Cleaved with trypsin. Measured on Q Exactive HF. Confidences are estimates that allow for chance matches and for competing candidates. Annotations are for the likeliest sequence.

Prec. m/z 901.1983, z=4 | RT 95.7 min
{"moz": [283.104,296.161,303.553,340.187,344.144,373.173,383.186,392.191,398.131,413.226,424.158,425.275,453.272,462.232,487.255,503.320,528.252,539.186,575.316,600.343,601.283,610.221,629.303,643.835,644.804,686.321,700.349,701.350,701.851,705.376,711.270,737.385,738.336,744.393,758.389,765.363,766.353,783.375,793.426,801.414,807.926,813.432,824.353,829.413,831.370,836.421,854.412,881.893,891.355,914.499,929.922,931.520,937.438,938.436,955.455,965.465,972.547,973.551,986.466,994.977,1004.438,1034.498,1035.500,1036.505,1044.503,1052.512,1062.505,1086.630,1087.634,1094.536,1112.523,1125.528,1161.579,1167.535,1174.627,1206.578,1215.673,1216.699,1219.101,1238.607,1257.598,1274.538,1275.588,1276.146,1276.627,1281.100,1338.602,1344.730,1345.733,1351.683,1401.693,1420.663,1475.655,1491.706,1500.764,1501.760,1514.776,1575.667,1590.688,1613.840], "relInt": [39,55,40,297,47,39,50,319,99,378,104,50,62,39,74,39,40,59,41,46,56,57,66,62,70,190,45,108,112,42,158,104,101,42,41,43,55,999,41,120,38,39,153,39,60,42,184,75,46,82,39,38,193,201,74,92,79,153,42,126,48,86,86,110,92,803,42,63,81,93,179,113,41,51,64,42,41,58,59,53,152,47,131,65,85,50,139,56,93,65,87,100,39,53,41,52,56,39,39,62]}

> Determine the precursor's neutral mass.
Applying (m/z − 1.00728) × 4 yields 3600.764 Da.

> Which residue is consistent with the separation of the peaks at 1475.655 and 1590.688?
Observed 115.033, residue mass 115.027, matched to aspartate (D).

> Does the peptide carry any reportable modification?
No modifications to list.

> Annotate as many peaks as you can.
413.226 y3; 528.252 y4; 629.303 y5; 686.321 y6; 783.375 y7; 392.191 y7²⁺; 854.412 y8; 955.455 y9; 1052.512 y10; 1167.535 y11; 1338.602 y13; 1475.655 y14; 738.336 y14²⁺; 1590.688 y15; 831.370 y16²⁺; 881.893 y17²⁺; 938.436 y18²⁺; 994.977 y19²⁺; 1044.503 y20²⁺; 340.187 b3; 453.272 b4; 600.343 b5; 801.414 b7; 914.499 b8; 643.835 b11²⁺; 1401.693 b12; 701.350 b12²⁺; 1514.776 b13; 1613.840 b14; 765.363 y7-H2O; 766.353 y7-NH3; 383.186 y7-H2O²⁺; 1034.498 y10-H2O; 929.922 y18-NH3²⁺; 986.466 y19-NH3²⁺; 425.275 a4; 344.144 internal DDL; 373.173 internal KED; 424.158 internal DHGN; 462.232 internal LFSN; 487.255 internal PELF; 701.851 b12²⁺ iso1; 1035.500 y10-H2O iso1; 1036.505 y10-H2O iso2

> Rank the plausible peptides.
- LPELFSNLKEDDLVIITADHGNDPTAPGTDHTR - 99%

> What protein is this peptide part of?
Phosphopentomutase (deoB, P63925), residues 309 to 341.

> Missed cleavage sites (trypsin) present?
1 (after K9).